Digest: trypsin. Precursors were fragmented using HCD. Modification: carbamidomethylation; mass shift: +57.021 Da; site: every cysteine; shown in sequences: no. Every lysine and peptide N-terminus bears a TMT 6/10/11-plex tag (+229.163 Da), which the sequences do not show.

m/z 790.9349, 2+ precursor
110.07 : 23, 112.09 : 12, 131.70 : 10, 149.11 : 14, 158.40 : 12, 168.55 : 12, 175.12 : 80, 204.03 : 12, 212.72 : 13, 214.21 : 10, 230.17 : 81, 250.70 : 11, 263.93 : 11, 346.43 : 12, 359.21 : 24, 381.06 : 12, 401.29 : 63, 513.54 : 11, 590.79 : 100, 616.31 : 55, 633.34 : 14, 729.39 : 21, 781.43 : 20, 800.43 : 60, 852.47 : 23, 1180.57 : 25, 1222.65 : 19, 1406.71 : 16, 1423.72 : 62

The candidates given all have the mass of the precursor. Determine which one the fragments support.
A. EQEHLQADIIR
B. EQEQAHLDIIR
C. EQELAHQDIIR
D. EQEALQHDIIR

The answer is C, EQELAHQDIIR. Counting the matched b and y ions gives 7 for A, 7 for B, 11 for C and 9 for D.

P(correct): 0.99
Assignments:
mz,ion
590.79,b8^2+
230.17,intact tag
175.12,y1
401.29,y3
800.43,b5
616.31,b3
1180.57,b8
359.21,b1
852.47,y7
110.07,H immonium
729.39,b4
781.43,y6
1222.65,y10
112.09,R-NH3 immonium